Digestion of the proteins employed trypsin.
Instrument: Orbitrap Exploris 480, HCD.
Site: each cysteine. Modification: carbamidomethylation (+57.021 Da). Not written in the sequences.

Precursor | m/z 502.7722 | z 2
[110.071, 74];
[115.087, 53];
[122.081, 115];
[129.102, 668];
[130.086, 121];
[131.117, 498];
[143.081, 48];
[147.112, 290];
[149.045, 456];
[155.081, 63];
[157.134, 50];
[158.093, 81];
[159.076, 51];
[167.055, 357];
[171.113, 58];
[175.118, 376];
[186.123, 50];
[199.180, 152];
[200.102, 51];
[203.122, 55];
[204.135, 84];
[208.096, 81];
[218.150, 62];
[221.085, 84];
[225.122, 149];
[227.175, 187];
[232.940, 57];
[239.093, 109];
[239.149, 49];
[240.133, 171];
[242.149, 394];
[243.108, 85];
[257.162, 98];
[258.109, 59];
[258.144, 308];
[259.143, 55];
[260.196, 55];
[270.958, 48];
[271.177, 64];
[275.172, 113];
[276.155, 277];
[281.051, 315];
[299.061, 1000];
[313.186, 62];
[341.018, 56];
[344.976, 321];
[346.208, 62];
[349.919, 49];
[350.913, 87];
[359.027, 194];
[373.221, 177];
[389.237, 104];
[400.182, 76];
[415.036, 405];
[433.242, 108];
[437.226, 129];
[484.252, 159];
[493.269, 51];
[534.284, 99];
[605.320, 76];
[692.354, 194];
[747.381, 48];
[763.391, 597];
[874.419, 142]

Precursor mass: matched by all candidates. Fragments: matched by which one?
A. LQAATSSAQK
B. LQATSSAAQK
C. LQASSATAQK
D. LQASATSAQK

(D)
b and y ions that find a matching peak: 8 for A, 7 for B, 8 for C and 10 for D.

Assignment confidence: firm, 99%
Identified fragments: 147.112 -> y1; 275.172 -> y2; 346.208 -> y3; 433.242 -> y4; 534.284 -> y5; 605.320 -> y6; 692.354 -> y7; 763.391 -> y8; 242.149 -> b2; 313.186 -> b3; 129.102 -> y1-H2O; 130.086 -> y1-NH3; 257.162 -> y2-H2O; 258.144 -> y2-NH3; 874.419 -> y9-NH3; 437.226 -> y9-H2O++; 225.122 -> b2-NH3